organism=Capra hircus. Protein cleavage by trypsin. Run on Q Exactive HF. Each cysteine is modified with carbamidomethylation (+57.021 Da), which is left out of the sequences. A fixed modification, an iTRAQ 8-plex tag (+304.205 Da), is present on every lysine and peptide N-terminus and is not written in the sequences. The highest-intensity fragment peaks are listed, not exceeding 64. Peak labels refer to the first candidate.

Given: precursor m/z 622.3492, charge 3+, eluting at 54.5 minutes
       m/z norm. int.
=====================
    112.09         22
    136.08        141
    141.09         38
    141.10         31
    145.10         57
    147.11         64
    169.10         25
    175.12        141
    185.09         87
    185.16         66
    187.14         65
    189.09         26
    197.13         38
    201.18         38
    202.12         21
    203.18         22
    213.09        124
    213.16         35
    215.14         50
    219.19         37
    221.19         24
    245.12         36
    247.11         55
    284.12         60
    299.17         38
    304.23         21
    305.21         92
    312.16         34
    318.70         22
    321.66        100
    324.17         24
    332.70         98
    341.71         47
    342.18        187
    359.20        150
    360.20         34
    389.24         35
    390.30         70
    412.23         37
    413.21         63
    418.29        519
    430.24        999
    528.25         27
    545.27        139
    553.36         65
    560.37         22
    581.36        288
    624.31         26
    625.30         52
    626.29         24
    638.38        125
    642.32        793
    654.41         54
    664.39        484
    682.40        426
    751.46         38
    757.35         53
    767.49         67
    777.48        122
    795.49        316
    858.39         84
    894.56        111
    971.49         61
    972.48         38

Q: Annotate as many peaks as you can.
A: 175.12 [y1+], 359.20 [y3+], 430.24 [y4+], 545.27 [y5+], 642.32 [y6+], 321.66 [y6++], 757.35 [y7+], 858.39 [y8+], 971.49 [y9+], 418.29 [b1+], 581.36 [b2+], 682.40 [b3+], 795.49 [b4+], 894.56 [b5+], 245.12 [y2-NH3+], 342.18 [y3-NH3+], 412.23 [y4-H2O+], 413.21 [y4-NH3+], 528.25 [y5-NH3+], 624.31 [y6-H2O+], 625.30 [y6-NH3+], 664.39 [b3-H2O+], 777.48 [b4-H2O+], 390.30 [a1+], 553.36 [a2+], 654.41 [a3+], 141.10 [int AP-CO], 169.10 [int AP], 185.09 [int PS], 185.16 [int LV-CO], 187.14 [int TL-CO], 197.13 [int TL-H2O], 213.09 [int DP], 213.16 [int LV], 215.14 [int TL], 284.12 [int PDA], 112.09 [immonium R-NH3], 136.08 [immonium Y]

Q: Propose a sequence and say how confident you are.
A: LYTLVLTDPDAPSR
ID confidence: 99%

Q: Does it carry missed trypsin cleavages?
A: No, none.

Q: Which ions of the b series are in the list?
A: b1, b2, b3, b4 and b5.